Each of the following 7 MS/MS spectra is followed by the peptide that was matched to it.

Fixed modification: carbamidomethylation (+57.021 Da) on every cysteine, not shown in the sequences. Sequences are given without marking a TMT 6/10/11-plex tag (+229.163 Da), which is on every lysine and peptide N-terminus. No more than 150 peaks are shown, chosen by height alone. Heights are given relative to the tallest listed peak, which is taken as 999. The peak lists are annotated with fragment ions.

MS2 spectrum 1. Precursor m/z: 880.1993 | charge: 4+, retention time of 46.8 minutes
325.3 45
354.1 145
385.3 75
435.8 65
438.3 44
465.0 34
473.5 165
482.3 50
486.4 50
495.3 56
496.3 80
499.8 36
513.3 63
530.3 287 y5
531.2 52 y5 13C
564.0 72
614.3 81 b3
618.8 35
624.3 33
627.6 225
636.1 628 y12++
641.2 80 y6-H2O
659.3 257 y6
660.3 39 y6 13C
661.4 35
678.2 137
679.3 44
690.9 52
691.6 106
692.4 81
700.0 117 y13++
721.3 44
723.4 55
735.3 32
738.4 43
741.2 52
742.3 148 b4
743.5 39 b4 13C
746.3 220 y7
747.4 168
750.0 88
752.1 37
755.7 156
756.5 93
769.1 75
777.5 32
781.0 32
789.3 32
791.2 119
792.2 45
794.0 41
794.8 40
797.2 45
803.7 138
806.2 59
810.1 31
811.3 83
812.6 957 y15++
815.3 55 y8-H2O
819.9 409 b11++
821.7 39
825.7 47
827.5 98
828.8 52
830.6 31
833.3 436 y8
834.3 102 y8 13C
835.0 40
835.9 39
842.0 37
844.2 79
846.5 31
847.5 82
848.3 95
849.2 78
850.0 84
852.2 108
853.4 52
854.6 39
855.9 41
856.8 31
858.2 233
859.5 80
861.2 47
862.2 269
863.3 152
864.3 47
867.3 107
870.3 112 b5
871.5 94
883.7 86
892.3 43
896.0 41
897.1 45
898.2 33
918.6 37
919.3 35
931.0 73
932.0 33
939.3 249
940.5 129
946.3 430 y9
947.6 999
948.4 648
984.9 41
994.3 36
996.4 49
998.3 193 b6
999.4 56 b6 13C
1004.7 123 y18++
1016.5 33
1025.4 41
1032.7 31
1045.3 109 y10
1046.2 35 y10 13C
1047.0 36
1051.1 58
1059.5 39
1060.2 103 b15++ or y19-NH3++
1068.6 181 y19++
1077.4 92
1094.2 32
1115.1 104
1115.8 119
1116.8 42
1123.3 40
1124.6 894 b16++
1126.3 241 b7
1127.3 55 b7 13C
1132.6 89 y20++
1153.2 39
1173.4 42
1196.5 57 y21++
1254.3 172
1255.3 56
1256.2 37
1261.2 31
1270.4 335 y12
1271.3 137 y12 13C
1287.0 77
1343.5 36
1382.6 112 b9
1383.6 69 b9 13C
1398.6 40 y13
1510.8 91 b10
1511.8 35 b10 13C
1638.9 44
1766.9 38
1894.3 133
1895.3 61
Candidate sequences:
1) QQQQQQQQQQQQQPQQPQVLSSEGGQLR [almost certain, 99%]

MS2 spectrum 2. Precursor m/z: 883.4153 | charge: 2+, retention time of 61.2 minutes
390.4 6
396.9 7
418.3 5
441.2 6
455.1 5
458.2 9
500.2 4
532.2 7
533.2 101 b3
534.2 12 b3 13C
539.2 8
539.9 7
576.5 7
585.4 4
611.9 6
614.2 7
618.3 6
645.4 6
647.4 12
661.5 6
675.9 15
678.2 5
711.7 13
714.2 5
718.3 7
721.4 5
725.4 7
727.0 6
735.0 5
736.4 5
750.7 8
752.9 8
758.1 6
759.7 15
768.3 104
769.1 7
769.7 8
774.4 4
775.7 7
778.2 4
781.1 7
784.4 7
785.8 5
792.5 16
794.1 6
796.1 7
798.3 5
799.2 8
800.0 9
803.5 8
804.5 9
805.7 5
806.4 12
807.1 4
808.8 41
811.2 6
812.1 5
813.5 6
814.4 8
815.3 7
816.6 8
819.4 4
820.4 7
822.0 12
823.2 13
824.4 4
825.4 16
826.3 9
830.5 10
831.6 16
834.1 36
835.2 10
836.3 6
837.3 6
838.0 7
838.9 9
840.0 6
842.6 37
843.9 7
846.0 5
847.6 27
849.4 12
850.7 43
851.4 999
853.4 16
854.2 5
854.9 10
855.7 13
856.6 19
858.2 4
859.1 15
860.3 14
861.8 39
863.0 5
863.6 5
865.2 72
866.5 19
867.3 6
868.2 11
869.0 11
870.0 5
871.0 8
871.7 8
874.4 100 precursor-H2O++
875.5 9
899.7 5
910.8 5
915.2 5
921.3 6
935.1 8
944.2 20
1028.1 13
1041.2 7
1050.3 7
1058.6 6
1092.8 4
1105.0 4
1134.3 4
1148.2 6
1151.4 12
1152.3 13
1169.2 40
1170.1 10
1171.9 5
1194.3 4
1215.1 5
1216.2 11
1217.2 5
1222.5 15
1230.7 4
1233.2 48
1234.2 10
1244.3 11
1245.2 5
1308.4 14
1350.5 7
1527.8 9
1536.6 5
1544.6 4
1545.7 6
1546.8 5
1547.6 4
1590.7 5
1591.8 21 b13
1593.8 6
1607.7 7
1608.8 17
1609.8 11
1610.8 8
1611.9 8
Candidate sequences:
1) GMDQGLLGM(+15.99)CPGER [highly likely, 90%]

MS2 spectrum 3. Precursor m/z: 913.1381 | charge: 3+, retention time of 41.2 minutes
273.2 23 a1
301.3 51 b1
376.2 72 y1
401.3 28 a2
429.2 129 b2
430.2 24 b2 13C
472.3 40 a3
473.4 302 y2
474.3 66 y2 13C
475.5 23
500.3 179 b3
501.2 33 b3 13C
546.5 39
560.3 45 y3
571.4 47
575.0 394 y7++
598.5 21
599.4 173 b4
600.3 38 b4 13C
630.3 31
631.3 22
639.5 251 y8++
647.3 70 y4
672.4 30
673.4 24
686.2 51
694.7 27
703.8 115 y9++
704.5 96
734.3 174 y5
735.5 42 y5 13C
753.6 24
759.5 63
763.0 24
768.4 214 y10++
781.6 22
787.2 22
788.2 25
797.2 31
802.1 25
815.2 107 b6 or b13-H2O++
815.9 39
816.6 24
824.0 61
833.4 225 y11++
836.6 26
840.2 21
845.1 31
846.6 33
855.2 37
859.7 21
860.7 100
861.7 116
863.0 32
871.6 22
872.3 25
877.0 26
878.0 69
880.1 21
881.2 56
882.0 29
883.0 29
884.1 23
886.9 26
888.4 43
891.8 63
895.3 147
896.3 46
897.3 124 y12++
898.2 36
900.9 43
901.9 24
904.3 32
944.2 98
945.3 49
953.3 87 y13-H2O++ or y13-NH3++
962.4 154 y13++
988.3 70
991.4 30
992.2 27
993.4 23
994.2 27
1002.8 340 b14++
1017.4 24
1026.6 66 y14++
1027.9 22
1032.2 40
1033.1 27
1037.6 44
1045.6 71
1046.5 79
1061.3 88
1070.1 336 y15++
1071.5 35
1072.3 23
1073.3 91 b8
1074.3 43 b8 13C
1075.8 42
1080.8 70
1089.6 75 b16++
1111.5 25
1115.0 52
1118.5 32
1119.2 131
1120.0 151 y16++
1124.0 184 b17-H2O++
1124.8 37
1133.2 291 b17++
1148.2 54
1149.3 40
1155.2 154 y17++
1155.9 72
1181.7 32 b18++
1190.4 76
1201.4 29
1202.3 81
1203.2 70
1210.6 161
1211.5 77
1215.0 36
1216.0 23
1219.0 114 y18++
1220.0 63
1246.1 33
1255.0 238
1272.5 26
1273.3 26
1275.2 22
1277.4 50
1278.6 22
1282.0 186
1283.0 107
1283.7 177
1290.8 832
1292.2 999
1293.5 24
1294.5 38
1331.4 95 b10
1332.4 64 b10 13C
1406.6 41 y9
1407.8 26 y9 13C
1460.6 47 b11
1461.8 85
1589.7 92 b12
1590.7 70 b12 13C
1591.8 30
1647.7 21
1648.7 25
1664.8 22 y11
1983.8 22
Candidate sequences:
1) AQAVSEEEEEEEGKSSSPK [almost certain, 99%]

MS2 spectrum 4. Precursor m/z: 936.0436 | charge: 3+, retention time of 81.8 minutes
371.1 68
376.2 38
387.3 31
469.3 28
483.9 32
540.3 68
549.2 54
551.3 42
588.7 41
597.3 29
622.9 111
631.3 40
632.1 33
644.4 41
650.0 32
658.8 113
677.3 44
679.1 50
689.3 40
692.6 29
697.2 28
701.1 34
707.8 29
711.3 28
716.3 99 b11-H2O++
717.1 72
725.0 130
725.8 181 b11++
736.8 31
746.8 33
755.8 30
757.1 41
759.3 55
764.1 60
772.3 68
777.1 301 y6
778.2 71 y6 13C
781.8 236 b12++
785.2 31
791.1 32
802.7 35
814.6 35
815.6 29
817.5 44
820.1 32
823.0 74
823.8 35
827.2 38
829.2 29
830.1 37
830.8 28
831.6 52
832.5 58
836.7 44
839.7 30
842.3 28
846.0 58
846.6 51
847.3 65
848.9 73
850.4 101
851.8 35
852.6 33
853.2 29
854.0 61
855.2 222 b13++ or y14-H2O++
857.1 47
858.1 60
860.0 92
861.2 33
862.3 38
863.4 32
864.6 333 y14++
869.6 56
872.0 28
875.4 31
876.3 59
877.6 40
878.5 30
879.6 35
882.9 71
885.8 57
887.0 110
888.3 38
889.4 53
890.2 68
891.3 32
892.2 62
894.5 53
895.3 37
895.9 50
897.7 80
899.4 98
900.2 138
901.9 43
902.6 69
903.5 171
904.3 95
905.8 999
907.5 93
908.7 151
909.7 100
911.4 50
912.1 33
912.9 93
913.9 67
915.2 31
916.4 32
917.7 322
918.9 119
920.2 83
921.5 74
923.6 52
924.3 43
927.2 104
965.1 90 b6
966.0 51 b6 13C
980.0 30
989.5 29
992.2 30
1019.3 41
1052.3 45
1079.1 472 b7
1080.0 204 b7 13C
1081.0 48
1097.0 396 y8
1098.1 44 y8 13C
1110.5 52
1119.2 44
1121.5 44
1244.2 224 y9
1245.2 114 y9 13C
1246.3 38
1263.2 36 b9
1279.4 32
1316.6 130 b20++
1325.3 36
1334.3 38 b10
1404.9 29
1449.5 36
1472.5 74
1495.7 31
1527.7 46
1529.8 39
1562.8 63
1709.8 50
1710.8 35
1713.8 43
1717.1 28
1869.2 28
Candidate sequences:
1) TACDCQNPSADLFCCPECDTR [almost certain, 99%]

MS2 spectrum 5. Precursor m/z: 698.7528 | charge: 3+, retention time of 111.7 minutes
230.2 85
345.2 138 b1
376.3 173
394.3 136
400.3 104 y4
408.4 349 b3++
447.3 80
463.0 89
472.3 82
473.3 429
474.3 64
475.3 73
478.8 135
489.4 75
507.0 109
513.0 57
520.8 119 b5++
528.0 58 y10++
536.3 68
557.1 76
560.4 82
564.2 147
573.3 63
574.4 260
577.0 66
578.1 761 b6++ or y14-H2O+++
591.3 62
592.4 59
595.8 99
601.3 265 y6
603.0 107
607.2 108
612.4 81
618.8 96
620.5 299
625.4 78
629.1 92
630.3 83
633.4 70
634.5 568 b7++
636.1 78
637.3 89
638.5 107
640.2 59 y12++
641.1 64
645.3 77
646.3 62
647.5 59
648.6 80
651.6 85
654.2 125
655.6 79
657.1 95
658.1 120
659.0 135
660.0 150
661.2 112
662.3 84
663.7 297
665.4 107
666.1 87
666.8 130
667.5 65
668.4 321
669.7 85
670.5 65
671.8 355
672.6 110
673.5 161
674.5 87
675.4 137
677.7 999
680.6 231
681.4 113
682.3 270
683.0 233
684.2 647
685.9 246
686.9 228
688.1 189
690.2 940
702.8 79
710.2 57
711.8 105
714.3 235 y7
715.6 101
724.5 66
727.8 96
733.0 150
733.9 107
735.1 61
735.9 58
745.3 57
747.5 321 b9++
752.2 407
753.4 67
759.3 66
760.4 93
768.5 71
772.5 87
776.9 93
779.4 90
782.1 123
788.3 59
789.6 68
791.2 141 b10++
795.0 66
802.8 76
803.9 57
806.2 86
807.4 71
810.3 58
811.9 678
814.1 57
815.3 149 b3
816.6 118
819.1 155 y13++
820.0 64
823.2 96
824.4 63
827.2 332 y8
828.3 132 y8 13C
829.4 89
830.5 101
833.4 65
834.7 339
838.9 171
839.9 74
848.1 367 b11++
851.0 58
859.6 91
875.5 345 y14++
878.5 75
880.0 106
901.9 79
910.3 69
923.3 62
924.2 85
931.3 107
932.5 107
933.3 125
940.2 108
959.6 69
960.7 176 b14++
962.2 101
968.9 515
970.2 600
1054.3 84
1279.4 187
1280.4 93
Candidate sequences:
1) DLKPQNILLSNPAGR [almost certain, 99%]

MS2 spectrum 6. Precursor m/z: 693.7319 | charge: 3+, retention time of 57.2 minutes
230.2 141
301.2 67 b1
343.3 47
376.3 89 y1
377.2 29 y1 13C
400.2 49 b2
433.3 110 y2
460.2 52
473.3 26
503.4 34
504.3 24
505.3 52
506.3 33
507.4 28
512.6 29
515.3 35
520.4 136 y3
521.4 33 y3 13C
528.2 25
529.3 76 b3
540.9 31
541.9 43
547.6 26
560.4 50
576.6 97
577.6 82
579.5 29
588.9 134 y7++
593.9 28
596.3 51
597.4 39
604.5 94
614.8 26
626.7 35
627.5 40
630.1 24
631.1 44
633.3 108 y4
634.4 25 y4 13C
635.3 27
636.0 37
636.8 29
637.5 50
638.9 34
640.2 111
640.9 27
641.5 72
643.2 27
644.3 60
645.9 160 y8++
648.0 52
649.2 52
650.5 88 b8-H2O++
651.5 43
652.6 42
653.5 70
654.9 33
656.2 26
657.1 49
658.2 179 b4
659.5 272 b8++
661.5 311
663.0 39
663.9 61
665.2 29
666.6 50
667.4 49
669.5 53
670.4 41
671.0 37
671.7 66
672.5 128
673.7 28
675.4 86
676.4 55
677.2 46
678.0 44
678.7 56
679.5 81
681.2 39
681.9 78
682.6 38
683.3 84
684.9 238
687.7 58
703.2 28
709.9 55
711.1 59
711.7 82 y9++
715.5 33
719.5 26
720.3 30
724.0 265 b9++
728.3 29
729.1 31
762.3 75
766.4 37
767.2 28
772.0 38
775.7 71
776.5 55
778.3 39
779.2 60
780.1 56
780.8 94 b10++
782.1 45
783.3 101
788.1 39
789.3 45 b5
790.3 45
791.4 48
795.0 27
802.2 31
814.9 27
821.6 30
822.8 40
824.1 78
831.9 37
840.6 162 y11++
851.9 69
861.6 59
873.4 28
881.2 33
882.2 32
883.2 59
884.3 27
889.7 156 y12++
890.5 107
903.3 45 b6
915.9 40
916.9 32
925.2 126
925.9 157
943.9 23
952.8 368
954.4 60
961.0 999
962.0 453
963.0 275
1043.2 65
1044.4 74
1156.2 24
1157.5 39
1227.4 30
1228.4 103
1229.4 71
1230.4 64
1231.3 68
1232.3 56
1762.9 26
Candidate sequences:
1) AVEEMNGKEISGK [almost certain, 99%]

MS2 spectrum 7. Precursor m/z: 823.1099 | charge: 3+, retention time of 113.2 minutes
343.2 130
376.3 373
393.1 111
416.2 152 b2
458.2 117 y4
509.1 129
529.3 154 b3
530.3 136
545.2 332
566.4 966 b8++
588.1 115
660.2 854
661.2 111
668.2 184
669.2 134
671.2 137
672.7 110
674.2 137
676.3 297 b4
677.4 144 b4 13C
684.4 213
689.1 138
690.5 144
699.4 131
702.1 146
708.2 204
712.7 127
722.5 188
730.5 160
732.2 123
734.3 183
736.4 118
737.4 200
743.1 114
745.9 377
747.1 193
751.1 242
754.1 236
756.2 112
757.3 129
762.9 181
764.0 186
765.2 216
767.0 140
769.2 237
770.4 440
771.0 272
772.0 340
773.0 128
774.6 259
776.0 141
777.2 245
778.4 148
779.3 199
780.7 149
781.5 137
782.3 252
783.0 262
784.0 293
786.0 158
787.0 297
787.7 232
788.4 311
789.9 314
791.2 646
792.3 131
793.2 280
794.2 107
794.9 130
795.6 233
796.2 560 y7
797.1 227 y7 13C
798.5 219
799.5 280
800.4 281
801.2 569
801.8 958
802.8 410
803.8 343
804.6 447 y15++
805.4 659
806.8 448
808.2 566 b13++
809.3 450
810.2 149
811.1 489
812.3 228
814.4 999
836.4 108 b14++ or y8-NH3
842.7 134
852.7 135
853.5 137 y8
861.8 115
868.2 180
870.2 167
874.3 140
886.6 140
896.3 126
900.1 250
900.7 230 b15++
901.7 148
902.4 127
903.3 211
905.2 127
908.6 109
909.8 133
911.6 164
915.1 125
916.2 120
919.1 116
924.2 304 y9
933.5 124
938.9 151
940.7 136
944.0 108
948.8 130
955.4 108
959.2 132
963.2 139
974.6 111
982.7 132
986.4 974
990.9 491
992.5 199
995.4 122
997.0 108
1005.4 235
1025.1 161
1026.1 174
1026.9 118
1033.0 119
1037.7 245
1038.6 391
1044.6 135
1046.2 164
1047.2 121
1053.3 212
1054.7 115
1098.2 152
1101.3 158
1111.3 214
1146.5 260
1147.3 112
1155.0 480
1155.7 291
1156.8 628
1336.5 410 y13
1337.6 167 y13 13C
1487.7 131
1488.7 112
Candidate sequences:
1) GEIFPSRDPITTAGQPLPGER [almost certain, 99%]

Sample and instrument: The sample originates from Homo sapiens. Protein cleavage by trypsin. The fragmentation method was CID, and the measurements were made on Orbitrap Fusion. Fragment m/z values are accurate only to about 0.5.